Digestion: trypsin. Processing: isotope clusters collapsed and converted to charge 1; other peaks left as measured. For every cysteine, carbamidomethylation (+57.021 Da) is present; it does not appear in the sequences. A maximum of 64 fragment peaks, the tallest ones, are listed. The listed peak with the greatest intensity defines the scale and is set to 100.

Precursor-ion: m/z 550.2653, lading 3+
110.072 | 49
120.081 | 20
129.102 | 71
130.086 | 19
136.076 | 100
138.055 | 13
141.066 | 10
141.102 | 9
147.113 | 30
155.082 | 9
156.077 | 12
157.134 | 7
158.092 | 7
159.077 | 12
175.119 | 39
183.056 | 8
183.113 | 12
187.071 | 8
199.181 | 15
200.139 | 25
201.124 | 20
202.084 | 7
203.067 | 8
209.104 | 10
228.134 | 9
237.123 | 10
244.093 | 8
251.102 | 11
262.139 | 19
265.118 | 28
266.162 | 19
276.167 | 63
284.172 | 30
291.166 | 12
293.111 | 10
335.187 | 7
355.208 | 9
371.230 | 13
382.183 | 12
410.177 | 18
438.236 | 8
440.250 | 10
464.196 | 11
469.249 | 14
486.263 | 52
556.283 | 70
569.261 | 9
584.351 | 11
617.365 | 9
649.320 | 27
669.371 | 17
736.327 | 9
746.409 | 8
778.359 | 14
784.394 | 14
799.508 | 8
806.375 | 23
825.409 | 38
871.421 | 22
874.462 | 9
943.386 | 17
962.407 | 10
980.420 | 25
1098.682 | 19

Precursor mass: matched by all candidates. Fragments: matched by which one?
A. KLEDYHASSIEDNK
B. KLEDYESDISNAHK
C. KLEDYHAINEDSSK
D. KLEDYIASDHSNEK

B. Compare the matched b and y ions: 4 for A, 14 for B, 4 for C and 4 for D.

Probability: 0.99
Labelled peaks: 136.076: imm. Y | 129.102: y1-H2O | 556.283: y5 | 486.263: b4 | 110.072: imm. H | 284.172: y2 | 147.113: y1 | 265.118: internal YE-CO | 649.320: b5 | 980.420: b8 | 871.421: y8 | 201.124: internal IS | 130.086: y1-NH3 | 266.162: y2-H2O | 410.177: internal SNAH | 669.371: y6 | 778.359: b6 | 784.394: y7 | 469.249: y4 | 371.230: b3 | 183.113: internal IS-H2O | 962.407: b8-H2O | 293.111: internal YE | 209.104: internal AH | 355.208: y3 | 203.067: internal SD | 202.084: internal SN | 335.187: y6 2+